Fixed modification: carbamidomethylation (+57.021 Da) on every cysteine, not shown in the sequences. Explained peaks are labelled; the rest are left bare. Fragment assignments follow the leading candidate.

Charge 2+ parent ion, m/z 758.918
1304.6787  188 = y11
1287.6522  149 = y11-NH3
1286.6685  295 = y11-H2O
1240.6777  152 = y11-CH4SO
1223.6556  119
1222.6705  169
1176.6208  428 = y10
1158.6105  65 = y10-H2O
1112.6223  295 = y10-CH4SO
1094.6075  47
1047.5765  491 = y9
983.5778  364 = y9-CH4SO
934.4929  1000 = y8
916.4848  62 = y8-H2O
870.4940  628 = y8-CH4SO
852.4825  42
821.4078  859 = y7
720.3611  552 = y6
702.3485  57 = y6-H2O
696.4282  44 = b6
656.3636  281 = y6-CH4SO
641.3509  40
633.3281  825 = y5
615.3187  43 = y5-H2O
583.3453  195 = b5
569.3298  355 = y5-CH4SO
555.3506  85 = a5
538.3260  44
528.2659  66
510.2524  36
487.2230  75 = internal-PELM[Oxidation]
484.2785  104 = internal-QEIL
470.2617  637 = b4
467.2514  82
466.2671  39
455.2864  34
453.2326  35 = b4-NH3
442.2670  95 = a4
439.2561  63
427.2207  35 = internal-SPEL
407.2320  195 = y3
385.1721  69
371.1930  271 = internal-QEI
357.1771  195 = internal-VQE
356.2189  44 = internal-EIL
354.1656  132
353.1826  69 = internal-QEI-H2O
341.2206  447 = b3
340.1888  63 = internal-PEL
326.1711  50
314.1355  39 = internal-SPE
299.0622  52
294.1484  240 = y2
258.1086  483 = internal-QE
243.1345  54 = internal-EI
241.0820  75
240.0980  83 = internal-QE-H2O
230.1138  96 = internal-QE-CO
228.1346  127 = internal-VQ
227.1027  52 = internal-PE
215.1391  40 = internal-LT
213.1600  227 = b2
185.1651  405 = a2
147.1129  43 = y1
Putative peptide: IVQEILTSPELM[Oxidation]K, 99%
Modifications: oxidation on M12
Elemental formula: C67H117N15O22S
Monoisotopic mass: 1515.8218 Da
Cleavages seen: 10 of 12
Protein: Aspartate aminotransferase (LOC113493187, A0A7E5VEX4)
Protein positions: 325-337
Observed mass: 1515.821 Da
Order not shown by the fragments: I1-V2, P9-E10

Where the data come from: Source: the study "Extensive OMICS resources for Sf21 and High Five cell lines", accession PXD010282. The study's record names Spodoptera frugiperda and Trichoplusia ni. Sample conditions: strain: High Five; material: cells; extract: tryptic peptides, high pH reversed-phase prefractionated; method: MaxQuant Andromeda peak list, HCD FTMS. Protease for the digest: trypsin. Processing: isotope clusters collapsed and converted to charge 1; other peaks left as measured.